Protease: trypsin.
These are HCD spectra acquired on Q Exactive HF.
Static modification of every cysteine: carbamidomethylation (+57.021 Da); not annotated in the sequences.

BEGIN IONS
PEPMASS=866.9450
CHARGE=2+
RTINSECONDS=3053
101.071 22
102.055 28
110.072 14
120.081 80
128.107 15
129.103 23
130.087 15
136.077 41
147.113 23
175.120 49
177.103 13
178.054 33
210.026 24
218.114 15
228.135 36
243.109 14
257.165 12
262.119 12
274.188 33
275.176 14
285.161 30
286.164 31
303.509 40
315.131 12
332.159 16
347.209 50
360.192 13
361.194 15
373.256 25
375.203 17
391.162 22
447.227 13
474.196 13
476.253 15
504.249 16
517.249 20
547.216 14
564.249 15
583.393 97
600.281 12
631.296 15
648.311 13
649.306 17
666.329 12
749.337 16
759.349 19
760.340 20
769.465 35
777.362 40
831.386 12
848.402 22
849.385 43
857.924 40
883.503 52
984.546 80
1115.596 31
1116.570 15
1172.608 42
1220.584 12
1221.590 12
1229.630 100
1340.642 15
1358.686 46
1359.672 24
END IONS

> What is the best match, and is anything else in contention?
  LGGFEGGMTNGEPIVVR: 99%

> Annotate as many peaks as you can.
y1 +R 175.120, y2 +V 274.188, y3 +V 373.256, y5 +PI 583.393, y7 +GE 769.465, y8 +N 883.503, y9 +T 984.546, y10 +M 1115.596, y11 +G 1172.608, y12 +G 1229.630, y13 +E 1358.686, b3 +LGG 228.135, b4 +F 375.203, b5 +E 504.249, b8 +GGM 749.337, y2-NH3 257.165, y13-H2O 1340.642, b7-H2O 600.281, a4 347.209, a5 476.253, precursor-H2O++ 857.924, internal GGF 262.119, internal GGFE 391.162, immonium E 102.055, immonium F 120.081

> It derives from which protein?
Chorismate synthase (aroC, A0ABT6TF72, Cohnella hashimotonis), residues 294 to 310.

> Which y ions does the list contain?
y1, y2, y3, y5, y7, y8, y9, y10, y11, y12 and y13.

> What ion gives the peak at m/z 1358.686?
The ion at m/z 1358.686 is y13, corresponding to the last 13 residues (EGGMTNGEPIVVR), charge 1+.

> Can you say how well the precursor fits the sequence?
The error is +8.1 ppm, given a calculated m/z of 866.9380.